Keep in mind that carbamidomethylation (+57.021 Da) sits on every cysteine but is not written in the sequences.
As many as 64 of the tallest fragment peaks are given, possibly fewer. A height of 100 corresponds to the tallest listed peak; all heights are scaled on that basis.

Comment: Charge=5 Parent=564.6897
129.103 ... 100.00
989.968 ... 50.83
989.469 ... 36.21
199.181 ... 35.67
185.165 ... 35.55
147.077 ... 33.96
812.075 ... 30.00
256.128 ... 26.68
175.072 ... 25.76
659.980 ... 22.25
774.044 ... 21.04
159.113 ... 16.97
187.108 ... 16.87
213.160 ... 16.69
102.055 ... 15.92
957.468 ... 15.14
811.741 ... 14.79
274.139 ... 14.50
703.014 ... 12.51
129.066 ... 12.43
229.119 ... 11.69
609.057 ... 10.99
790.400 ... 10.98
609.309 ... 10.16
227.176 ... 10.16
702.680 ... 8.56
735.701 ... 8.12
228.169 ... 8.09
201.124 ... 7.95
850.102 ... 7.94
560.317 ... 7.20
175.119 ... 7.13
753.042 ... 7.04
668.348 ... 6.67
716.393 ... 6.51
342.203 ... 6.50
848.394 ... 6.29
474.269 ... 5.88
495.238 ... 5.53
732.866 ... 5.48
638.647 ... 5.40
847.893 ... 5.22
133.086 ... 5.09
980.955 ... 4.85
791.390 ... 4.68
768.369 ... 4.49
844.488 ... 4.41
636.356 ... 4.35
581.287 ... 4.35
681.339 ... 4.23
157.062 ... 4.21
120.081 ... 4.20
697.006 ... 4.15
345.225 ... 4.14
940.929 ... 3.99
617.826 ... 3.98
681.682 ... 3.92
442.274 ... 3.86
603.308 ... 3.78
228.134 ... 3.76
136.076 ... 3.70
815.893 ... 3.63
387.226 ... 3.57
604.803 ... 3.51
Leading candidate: SSVLLDVKPWDDETDM(+15.99)KKLEEAVR
How sure: very strong, 99%
PTMs: oxidation on M16; Formula: C122H199N31O43S; Calculated monoisotopic mass: 2818.4059 Da; Share of listed intensity explained: 55%; Bonds covered: 20 of 23; From protein: Translation elongation factor EF1B beta/delta subunit guanine nucleotide exchange domain-containing protein (MARPO_0064s0033, A0A2R6WR75); Residues: 156-179; Taxon: Marchantia polymorpha; Neutral mass: 2818.412 Da; Order not shown by the fragments: M16-K17, A22-V23
Ions assigned:
mz,ion
175.119,y1 +R
345.225,y3 +AV
474.269,y4 +E
603.308,y5 +E
716.393,y6 +L
844.488,y7 +K
560.317,y9 2+ +M(+15.99)K
617.826,y10 2+ +D
668.348,y11 2+ +T
732.866,y12 2+ +E
790.400,y13 2+ +D
847.893,y14 2+ +D
940.929,y15 2+ +W
989.469,y16 2+ +P
659.980,y16 3+
702.680,y17 3+ +K
735.701,y18 3+ +V
774.044,y19 3+ +D
811.741,y20 3+ +L
175.072,b2 +SS
274.139,b3 +V
387.226,b4 +L
609.309,y10-NH3 2+
636.356,y11-CH4SO 2+
957.468,y16-CH4SO 2+
980.955,y16-NH3 2+
157.062,b2-H2O
256.128,b3-H2O
147.077,a2
342.203,internal-LLD
102.055,Imm-E
703.014,y17 3+ M+1
812.075,y20 3+ M+1
848.394,y14 2+ M+1
989.968,y16 2+ M+1

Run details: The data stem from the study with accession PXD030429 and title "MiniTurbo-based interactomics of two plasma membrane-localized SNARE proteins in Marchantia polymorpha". Species of origin: Marchantia polymorpha. The digest was prepared with trypsin. MS2 spectra: HCD, acquired on Q Exactive.